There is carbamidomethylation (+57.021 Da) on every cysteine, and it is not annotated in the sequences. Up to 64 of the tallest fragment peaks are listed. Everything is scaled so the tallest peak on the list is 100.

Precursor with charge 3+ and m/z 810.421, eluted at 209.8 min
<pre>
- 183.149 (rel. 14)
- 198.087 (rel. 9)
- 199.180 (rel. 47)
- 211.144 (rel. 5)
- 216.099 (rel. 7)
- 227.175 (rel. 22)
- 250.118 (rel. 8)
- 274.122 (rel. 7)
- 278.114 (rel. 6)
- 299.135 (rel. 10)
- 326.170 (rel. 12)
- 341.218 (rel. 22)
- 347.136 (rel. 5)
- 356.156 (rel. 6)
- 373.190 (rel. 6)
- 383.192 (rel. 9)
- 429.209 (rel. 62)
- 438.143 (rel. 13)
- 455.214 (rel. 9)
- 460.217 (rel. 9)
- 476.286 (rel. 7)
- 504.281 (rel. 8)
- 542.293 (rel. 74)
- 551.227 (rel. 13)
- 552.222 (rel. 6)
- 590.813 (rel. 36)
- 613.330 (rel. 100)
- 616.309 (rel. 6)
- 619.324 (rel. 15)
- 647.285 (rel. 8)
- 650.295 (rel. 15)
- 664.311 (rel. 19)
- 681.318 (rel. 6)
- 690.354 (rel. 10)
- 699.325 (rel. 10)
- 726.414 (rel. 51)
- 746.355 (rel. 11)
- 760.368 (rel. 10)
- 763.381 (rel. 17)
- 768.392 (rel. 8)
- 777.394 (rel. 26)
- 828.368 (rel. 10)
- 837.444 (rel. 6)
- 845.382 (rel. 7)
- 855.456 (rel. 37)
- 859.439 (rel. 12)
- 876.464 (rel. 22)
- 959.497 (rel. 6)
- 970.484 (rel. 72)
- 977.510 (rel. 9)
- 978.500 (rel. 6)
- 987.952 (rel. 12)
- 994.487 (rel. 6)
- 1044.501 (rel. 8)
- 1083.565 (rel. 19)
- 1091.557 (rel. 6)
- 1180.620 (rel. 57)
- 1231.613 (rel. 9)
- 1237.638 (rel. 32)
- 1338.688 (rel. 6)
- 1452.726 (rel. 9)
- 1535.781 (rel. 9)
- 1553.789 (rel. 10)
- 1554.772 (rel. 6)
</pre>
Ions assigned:
internal-PL-CO 183.15
internal-TGG-H2O 198.09
a2 199.18
internal-PL 211.14
internal-TGG 216.10
b2 227.18
internal-NY-CO 250.12
internal-CL 274.12
internal-NY 278.11
internal-PLD 326.17
b3 341.22
internal-CLV 373.19
internal-GPLD 383.19
y4 429.21
internal-NYC 438.14
internal-PLDE 455.21
a4 476.29
b4 504.28
y5 542.29
internal-INYC 551.23
y11++ 590.81
y6 613.33
y12++ 619.32
b5-NH3 647.29
b5 664.31
y7 726.41
b6-NH3 760.37
y16-H2O++ 768.39
b6 777.39
y8-H2O 837.44
y8 855.46
b7-NH3 859.44
b7 876.46
b8-H2O 959.50
y9 970.48
b8 977.51
y10 1083.57
b10 1091.56
y11 1180.62
b12-H2O 1231.61
y12 1237.64
y13 1338.69
y15 1452.73
y16-H2O 1535.78
y16 1553.79
Ranking:
  LINYCLVTGGTGPLDELAIN[Ammonia-loss]GQK (0.55)
  LINYCLVTGGTGPLDELAINGQ[Ammonia-loss]K (0.15)
  none of these (0.30)
The doubt is over which residue is modified.

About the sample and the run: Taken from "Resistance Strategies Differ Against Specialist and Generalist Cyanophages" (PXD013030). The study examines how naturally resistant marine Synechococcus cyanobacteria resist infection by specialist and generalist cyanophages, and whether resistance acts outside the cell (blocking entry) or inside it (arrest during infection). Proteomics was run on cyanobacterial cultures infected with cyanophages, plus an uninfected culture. Sample conditions: organism: Synechococcus; treatment: cyanophage infection. Protease for the digest: trypsin. Mass spectrometer: Q Exactive. Fragmentation method: HCD.